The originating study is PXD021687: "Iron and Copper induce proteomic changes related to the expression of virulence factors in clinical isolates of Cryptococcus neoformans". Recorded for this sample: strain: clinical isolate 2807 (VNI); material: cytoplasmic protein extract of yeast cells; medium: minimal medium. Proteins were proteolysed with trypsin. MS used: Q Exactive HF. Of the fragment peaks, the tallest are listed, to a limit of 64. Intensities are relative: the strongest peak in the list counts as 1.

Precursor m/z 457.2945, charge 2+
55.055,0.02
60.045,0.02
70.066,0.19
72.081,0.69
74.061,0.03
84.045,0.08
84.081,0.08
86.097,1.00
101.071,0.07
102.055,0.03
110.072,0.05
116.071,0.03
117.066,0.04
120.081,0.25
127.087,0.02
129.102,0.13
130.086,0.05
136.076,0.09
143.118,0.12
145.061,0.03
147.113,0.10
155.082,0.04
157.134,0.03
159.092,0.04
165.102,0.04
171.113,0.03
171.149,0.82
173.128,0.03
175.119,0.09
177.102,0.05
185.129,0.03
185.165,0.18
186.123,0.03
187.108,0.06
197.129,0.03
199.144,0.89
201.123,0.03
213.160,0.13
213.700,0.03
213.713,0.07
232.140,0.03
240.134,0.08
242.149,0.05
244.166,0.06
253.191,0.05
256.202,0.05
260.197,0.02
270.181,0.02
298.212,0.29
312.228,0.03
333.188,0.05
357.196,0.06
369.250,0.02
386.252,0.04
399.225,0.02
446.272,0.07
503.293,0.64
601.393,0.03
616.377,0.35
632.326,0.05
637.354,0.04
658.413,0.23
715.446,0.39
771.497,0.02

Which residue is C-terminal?
Arginine [R].

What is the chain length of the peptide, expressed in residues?
9 residues in total.

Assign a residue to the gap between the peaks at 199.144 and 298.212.
The gap comes to 99.068. The residue that fits is valine (V), residue mass 99.068.

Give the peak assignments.
immonium V = 72.08, immonium T = 74.06, immonium L/I = 86.10, LG-CO internal = 143.12, LG internal = 171.11, a2 = 171.15, y1 = 175.12, VL-CO internal = 185.17, b2 = 199.14, VL internal = 213.16, y2 = 232.14, VLG internal = 270.18, b3 = 298.21, VVL internal = 312.23, y3 = 333.19, VVLG internal = 369.25, y4 = 446.27, y5 = 503.29, y6 = 616.38, y7 = 715.45

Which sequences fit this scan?
1. VVVLGLTGR | 99%

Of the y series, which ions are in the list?
y1, y2, y3, y4, y5, y6 and y7.